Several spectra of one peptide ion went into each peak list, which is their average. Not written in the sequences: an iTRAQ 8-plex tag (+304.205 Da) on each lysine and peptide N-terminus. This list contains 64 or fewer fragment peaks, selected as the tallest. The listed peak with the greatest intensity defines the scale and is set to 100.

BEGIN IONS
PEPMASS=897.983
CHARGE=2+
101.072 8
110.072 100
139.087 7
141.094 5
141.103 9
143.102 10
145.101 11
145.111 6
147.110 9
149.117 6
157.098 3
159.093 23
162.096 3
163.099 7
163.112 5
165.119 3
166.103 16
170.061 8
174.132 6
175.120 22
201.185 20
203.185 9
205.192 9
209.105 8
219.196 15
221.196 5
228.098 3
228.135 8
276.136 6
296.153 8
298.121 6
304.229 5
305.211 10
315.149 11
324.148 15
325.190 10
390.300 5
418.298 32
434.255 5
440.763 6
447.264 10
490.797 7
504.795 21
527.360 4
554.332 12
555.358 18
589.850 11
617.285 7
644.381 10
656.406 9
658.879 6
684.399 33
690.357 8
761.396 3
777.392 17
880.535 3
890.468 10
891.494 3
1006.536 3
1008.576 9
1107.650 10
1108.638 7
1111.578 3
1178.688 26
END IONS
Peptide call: LHEPVQVAHWQF
Assignment confidence: very strong
Modified residues: only the fixed ones | Share of listed intensity explained: 58% | From protein: Protein YecM (yecM, P52007)
What each peak is:
110.072: imm H
684.399: b3
418.298: b1
1178.688: b8
159.093: imm W
504.795: b6^2+
555.358: b2
324.148: internal HW
554.332: b7^2+
315.149: internal WQ
589.850: b8^2+
305.211: cleaved tag
325.190: internal PVQ
1107.650: b7
1008.576: b6
656.406: a3
209.105: internal AH
296.153: internal HW-CO
101.072: imm Q
228.135: internal VQ
617.285: y4
1108.638: b7 13C
276.136: y2-H2O
390.300: a1
527.360: a2
1111.578: y9

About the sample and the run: Origin (species): Escherichia coli. Fragmentation used: HCD.